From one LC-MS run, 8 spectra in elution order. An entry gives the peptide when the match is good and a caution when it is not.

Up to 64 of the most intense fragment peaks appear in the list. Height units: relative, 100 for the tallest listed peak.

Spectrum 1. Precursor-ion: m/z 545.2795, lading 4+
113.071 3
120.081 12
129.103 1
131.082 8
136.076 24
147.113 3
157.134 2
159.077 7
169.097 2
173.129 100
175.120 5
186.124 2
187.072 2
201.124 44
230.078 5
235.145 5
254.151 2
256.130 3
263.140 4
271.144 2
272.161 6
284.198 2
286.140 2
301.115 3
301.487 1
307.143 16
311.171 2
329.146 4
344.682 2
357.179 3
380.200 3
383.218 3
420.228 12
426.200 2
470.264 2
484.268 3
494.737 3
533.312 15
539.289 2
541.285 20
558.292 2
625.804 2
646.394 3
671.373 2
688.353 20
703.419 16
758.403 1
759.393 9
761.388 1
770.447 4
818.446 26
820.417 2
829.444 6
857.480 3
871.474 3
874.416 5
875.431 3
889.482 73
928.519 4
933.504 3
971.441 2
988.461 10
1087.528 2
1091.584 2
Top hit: ASLSK(cam)LGDVYVNDAFGTAHR
Est. probability: 65%
Fragment matches:
113.071 3 ?
120.081 12 Imm-F
129.103 1 ?
131.082 8 a2
136.076 24 Imm-Y
147.113 3 ?
157.134 2 ?
159.077 7 b2
169.097 2 ?
173.129 100 ?
175.120 5 y1
186.124 2 ?
187.072 2 ?
201.124 44 ?
230.078 5 ?
235.145 5 ?
254.151 2 b3-H2O
256.130 3 ?
263.140 4 ?
271.144 2 y5++
272.161 6 b3
284.198 2 ?
286.140 2 internal LGD
301.115 3 internal NDA
301.487 1 ?
307.143 16 ?
311.171 2 ?
329.146 4 internal VND
344.682 2 y6++
357.179 3 ?
380.200 3 y7++
383.218 3 y3
420.228 12 ?
426.200 2 ?
470.264 2 ?
484.268 3 y4
494.737 3 y9++
533.312 15 ?
539.289 2 ?
541.285 20 y5
558.292 2 ?
625.804 2 y11++
646.394 3 ?
671.373 2 ?
688.353 20 y6
703.419 16 ?
758.403 1 ?
759.393 9 y7
761.388 1 ?
770.447 4 ?
818.446 26 ?
820.417 2 ?
829.444 6 b8
857.480 3 ?
871.474 3 ?
874.416 5 y8
875.431 3 ?
889.482 73 ?
928.519 4 b9
933.504 3 ?
971.441 2 y9-NH3
988.461 10 y9
1087.528 2 y10
1091.584 2 b10

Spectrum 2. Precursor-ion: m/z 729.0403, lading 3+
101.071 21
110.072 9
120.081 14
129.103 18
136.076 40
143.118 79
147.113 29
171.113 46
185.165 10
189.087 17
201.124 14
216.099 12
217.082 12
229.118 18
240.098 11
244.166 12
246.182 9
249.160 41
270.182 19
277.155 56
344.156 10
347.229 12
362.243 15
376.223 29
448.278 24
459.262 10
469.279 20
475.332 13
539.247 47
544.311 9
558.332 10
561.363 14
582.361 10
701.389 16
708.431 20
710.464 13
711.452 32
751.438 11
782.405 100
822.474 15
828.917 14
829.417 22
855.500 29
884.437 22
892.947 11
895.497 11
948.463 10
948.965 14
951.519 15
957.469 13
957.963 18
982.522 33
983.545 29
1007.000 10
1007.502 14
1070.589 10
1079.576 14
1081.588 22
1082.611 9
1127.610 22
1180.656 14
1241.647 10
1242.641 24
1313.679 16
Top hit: GIVEQSQQAYQEAFEISKK isolated at M+2
Est. probability: 99%
Mods: none
Monoisotopic mass: 2182.0906 Da
Backbone bonds with an ion: 12 of 18
Protein: 14-3-3 protein zeta (YWHAZ, Q5ZKC9)
Position in protein: 140-158
Fragment matches:
101.071 21 Imm-Q
110.072 9 ?
120.081 14 Imm-F
129.103 18 y1-H2O
136.076 40 Imm-Y
143.118 79 a2
147.113 29 y1
171.113 46 b2
185.165 10 ?
189.087 17 ?
201.124 14 ?
216.099 12 ?
217.082 12 ?
229.118 18 ?
240.098 11 ?
244.166 12 ?
246.182 9 ?
249.160 41 ?
270.182 19 b3
277.155 56 ?
344.156 10 internal QSQ
347.229 12 ?
362.243 15 y3
376.223 29 y6++
448.278 24 ?
459.262 10 ?
469.279 20 ?
475.332 13 ?
539.247 47 ?
544.311 9 ?
558.332 10 ?
561.363 14 ?
582.361 10 ?
701.389 16 ?
708.431 20 ?
710.464 13 ?
711.452 32 ?
751.438 11 y6
782.405 100 ?
822.474 15 y7
828.917 14 y14++
829.417 22 y14++ iso1
855.500 29 ?
884.437 22 y15-NH3++
892.947 11 y15++
895.497 11 ?
948.463 10 y16-H2O++
948.965 14 y16-NH3++
951.519 15 y8
957.469 13 y16++
957.963 18 y16++ iso1
982.522 33 ?
983.545 29 ?
1007.000 10 y17++
1007.502 14 y17++ iso1
1070.589 10 ?
1079.576 14 y9
1081.588 22 ?
1082.611 9 ?
1127.610 22 ?
1180.656 14 ?
1241.647 10 ?
1242.641 24 y10
1313.679 16 y11

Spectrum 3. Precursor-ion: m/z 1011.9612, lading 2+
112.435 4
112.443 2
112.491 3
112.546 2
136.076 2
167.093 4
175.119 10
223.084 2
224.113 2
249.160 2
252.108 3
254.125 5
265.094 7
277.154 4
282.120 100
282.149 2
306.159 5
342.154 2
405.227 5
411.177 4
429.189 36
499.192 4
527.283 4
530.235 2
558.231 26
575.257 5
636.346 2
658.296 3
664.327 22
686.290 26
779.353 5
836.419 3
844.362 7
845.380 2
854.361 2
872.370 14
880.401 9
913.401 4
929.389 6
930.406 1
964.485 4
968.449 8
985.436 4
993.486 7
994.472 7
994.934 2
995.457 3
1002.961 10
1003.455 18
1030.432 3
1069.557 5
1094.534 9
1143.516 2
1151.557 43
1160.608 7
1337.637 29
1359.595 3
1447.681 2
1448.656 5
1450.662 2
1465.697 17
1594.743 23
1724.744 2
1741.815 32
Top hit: SH(cam)FEQWGTLTDC(cam)VVMR
Est. probability: 70%
Fragment matches:
112.435 4 ?
112.443 2 ?
112.491 3 ?
112.546 2 ?
136.076 2 ?
167.093 4 ?
175.119 10 y1
223.084 2 ?
224.113 2 ?
249.160 2 ?
252.108 3 ?
254.125 5 a2
265.094 7 ?
277.154 4 ?
282.120 100 b2
282.149 2 ?
306.159 5 y2
342.154 2 internal H(cam)F
405.227 5 y3
411.177 4 b3-H2O
429.189 36 b3
499.192 4 ?
527.283 4 ?
530.235 2 a4
558.231 26 b4
575.257 5 ?
636.346 2 ?
658.296 3 a5
664.327 22 y5
686.290 26 b5
779.353 5 y6
836.419 3 ?
844.362 7 ?
845.380 2 ?
854.361 2 b6-H2O
872.370 14 b6
880.401 9 y7
913.401 4 ?
929.389 6 b7
930.406 1 ?
964.485 4 ?
968.449 8 y15++
985.436 4 ?
993.486 7 y8
994.472 7 ?
994.934 2 ?
995.457 3 ?
1002.961 10 parent-H2O++
1003.455 18 parent-NH3++
1030.432 3 b8
1069.557 5 ?
1094.534 9 y9
1143.516 2 b9
1151.557 43 y10
1160.608 7 ?
1337.637 29 y11
1359.595 3 b11
1447.681 2 y12-H2O
1448.656 5 y12-NH3
1450.662 2 ?
1465.697 17 y12
1594.743 23 y13
1724.744 2 ?
1741.815 32 y14

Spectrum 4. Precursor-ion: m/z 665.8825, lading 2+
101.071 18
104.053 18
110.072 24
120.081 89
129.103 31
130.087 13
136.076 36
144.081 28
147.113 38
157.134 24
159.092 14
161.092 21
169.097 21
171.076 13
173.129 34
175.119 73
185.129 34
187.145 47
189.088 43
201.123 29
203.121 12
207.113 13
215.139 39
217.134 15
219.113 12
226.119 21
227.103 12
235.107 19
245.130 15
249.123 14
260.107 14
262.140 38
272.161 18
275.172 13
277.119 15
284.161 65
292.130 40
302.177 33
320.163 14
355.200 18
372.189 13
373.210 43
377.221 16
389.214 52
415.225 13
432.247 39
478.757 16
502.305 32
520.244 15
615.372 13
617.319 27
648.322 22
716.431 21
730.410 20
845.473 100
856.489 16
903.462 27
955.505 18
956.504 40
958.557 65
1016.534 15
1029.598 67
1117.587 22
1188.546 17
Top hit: none found

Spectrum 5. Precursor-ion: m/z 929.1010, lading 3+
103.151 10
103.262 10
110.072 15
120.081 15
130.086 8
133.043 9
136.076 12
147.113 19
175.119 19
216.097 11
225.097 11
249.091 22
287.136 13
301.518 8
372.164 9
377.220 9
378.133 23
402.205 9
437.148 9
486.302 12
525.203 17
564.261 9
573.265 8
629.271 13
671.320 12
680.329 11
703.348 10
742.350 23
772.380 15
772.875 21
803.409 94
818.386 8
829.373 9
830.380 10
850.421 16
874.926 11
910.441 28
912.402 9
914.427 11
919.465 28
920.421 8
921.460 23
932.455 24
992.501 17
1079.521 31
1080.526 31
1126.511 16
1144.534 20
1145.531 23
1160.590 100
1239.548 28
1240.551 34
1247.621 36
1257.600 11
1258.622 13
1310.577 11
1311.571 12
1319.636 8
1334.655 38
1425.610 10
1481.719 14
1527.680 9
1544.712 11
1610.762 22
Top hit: AYHEQLSVSEITNAC(cam)FEPSNQMVK isolated at M+3
Est. probability: 55%
Other contenders: AYHEQLSVSEITN(deam)AC(cam)FEPSNQMVK isolated at M+2 - 45%
Deamidation and a 13C precursor both add about 1 Da.
Fragment matches for the leading candidate:
103.151 10 ?
103.262 10 ?
110.072 15 Imm-H
120.081 15 Imm-F
130.086 8 y1-NH3
133.043 9 Imm-C(cam)
136.076 12 Imm-Y
147.113 19 y1
175.119 19 ?
216.097 11 ?
225.097 11 ?
249.091 22 ?
287.136 13 internal TNA
301.518 8 ?
372.164 9 b3
377.220 9 y3
378.133 23 ?
402.205 9 y7++
437.148 9 internal C(cam)FE
486.302 12 ?
525.203 17 ?
564.261 9 b10-NH3++
573.265 8 ?
629.271 13 b5
671.320 12 b12-NH3++
680.329 11 ?
703.348 10 ?
742.350 23 b6
772.380 15 b14++
772.875 21 b14++ iso1
803.409 94 y7
818.386 8 ?
829.373 9 b7
830.380 10 b7 iso1
850.421 16 ?
874.926 11 ?
910.441 28 b8-H2O
912.402 9 ?
914.427 11 y8-H2O
919.465 28 ?
920.421 8 ?
921.460 23 ?
932.455 24 y8
992.501 17 ?
1079.521 31 y9
1080.526 31 y9 iso1
1126.511 16 b10-H2O
1144.534 20 b10
1145.531 23 b10 iso1
1160.590 100 ?
1239.548 28 y10
1240.551 34 y10 iso1
1247.621 36 ?
1257.600 11 b11
1258.622 13 ?
1310.577 11 y11
1311.571 12 y11 iso1
1319.636 8 ?
1334.655 38 ?
1425.610 10 ?
1481.719 14 ?
1527.680 9 ?
1544.712 11 ?
1610.762 22 ?

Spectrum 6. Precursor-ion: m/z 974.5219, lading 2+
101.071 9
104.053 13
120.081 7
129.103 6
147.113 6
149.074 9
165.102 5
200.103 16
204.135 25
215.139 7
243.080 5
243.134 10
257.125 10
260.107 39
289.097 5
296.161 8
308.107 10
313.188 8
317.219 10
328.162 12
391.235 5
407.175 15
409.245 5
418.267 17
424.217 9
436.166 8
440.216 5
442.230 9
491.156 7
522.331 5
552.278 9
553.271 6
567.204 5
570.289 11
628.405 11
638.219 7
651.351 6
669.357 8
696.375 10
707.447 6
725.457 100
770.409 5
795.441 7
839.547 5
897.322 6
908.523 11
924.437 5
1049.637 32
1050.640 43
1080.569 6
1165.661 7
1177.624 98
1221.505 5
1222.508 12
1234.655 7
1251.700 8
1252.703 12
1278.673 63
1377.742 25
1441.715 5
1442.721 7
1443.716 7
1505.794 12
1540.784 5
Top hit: ELAQQVTPGDIVSTYGIR isolated at M+1
Est. probability: 90%
Mods: none
Monoisotopic mass: 1946.0109 Da
Backbone bonds with an ion: 9 of 17
Protein: Bromodomain-containing protein 7 (BRD7, Q5ZKG2)
Position in protein: 592-609
Fragment matches:
101.071 9 Imm-Q
104.053 13 ?
120.081 7 ?
129.103 6 ?
147.113 6 ?
149.074 9 ?
165.102 5 ?
200.103 16 ?
204.135 25 ?
215.139 7 a2
243.080 5 ?
243.134 10 b2
257.125 10 ?
260.107 39 ?
289.097 5 ?
296.161 8 b3-H2O
308.107 10 ?
313.188 8 internal LAQ
317.219 10 ?
328.162 12 internal AQQ
391.235 5 ?
407.175 15 ?
409.245 5 ?
418.267 17 ?
424.217 9 b4-H2O
436.166 8 ?
440.216 5 ?
442.230 9 b4
491.156 7 ?
522.331 5 ?
552.278 9 b5-H2O
553.271 6 ?
567.204 5 ?
570.289 11 b5
628.405 11 ?
638.219 7 ?
651.351 6 b6-H2O
669.357 8 b6
696.375 10 y6
707.447 6 ?
725.457 100 ?
770.409 5 b7
795.441 7 y7
839.547 5 ?
897.322 6 ?
908.523 11 y8
924.437 5 ?
1049.637 32 ?
1050.640 43 ?
1080.569 6 y10
1165.661 7 ?
1177.624 98 y11
1221.505 5 ?
1222.508 12 ?
1234.655 7 ?
1251.700 8 ?
1252.703 12 ?
1278.673 63 y12
1377.742 25 y13
1441.715 5 ?
1442.721 7 ?
1443.716 7 ?
1505.794 12 y14
1540.784 5 ?

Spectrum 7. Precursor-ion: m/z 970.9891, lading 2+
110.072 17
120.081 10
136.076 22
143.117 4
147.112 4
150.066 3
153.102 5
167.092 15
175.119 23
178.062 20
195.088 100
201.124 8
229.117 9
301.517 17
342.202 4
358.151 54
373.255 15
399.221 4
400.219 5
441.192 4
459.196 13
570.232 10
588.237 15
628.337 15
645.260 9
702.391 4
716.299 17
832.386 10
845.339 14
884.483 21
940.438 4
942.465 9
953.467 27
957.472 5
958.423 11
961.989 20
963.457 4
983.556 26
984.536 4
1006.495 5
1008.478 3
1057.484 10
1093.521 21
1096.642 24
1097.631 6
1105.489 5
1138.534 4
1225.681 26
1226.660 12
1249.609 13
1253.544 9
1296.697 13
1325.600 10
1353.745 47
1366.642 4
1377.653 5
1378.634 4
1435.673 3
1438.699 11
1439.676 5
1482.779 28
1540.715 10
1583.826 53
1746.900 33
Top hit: GHYTEGAELVD(-h2o)SVLDVVR
Est. probability: 40%
Other contenders: GHYTEGAELVDSVLD(-h2o)VVR - 25%; GHYTEGAELVDS(-h2o)VLDVVR - 20%
The doubt is over which residue is modified.
Fragment matches for the leading candidate:
110.072 17 Imm-H
120.081 10 ?
136.076 22 Imm-Y
143.117 4 ?
147.112 4 ?
150.066 3 ?
153.102 5 ?
167.092 15 a2
175.119 23 y1
178.062 20 ?
195.088 100 b2
201.124 8 internal LD-CO
229.117 9 internal LD
301.517 17 ?
342.202 4 internal ELV
358.151 54 b3
373.255 15 y3
399.221 4 ?
400.219 5 ?
441.192 4 b4-H2O
459.196 13 b4
570.232 10 b5-H2O
588.237 15 b5
628.337 15 ?
645.260 9 b6
702.391 4 ?
716.299 17 b7
832.386 10 ?
845.339 14 b8
884.483 21 y8
940.438 4 ?
942.465 9 y17++
953.467 27 ?
957.472 5 ?
958.423 11 b9
961.989 20 parent-H2O++
963.457 4 ?
983.556 26 y9
984.536 4 ?
1006.495 5 ?
1008.478 3 ?
1057.484 10 b10
1093.521 21 ?
1096.642 24 y10
1097.631 6 ?
1105.489 5 ?
1138.534 4 ?
1225.681 26 y11
1226.660 12 ?
1249.609 13 ?
1253.544 9 ?
1296.697 13 y12
1325.600 10 ?
1353.745 47 y13
1366.642 4 ?
1377.653 5 ?
1378.634 4 ?
1435.673 3 b14-H2O
1438.699 11 ?
1439.676 5 ?
1482.779 28 y14
1540.715 10 ?
1583.826 53 y15
1746.900 33 y16

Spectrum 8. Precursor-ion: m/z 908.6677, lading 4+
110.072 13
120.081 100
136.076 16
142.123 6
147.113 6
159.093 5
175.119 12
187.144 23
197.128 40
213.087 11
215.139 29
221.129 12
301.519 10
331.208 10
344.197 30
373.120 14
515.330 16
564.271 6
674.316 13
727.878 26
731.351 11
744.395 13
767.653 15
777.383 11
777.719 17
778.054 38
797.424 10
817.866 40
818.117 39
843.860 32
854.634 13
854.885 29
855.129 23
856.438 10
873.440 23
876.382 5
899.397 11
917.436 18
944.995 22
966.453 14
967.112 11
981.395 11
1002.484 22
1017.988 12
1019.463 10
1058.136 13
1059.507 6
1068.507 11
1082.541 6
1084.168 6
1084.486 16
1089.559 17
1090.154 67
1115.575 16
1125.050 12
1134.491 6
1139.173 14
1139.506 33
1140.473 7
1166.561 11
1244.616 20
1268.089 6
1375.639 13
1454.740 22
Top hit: ITFPDC(cam)FTNTC(cam)C(cam)SHPLSHPLELEENDAIGVR isolated at M+2
Est. probability: 80%
Other contenders: ITFPDC(cam)FTN(deam)TC(cam)C(cam)SHPLSHPLELEENDAIGVR isolated at M+1 - 10%
Deamidation and a 13C precursor both add about 1 Da.
Protein: isopentenyl-diphosphate Delta-isomerase (IDI2, A0A8V0XM86)
Position in protein: 129-159
Fragment matches for the leading candidate:
110.072 13 Imm-H
120.081 100 Imm-F
136.076 16 ?
142.123 6 ?
147.113 6 ?
159.093 5 ?
175.119 12 y1
187.144 23 a2
197.128 40 b2-H2O
213.087 11 internal PD
215.139 29 b2
221.129 12 ?
301.519 10 ?
331.208 10 y3
344.197 30 b3-H2O
373.120 14 internal PDC(cam)
515.330 16 y5
564.271 6 ?
674.316 13 ?
727.878 26 y13++
731.351 11 ?
744.395 13 y7
767.653 15 ?
777.383 11 ?
777.719 17 ?
778.054 38 ?
797.424 10 ?
817.866 40 y28++++
818.117 39 y28++++ iso1
843.860 32 ?
854.634 13 y29++++
854.885 29 y29++++ iso1
855.129 23 y29++++ iso2
856.438 10 ?
873.440 23 y8
876.382 5 ?
899.397 11 ?
917.436 18 ?
944.995 22 y17++
966.453 14 ?
967.112 11 ?
981.395 11 ?
1002.484 22 y9
1017.988 12 ?
1019.463 10 y26+++
1058.136 13 ?
1059.507 6 ?
1068.507 11 ?
1082.541 6 ?
1084.168 6 ?
1084.486 16 ?
1089.559 17 ?
1090.154 67 y28+++
1115.575 16 y10
1125.050 12 ?
1134.491 6 ?
1139.173 14 y29+++
1139.506 33 y29+++ iso1
1140.473 7 ?
1166.561 11 ?
1244.616 20 y11
1268.089 6 ?
1375.639 13 ?
1454.740 22 y13

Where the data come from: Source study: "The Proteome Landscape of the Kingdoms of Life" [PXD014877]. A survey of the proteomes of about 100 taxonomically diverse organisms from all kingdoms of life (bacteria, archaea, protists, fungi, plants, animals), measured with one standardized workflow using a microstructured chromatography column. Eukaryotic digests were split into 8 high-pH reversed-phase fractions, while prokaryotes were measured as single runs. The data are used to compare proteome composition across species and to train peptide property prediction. Sample conditions: organism: Gallus gallus; fraction: high-pH fraction 7. Proteins were digested with trypsin. The instrument was Q Exactive, and the fragmentation method was HCD.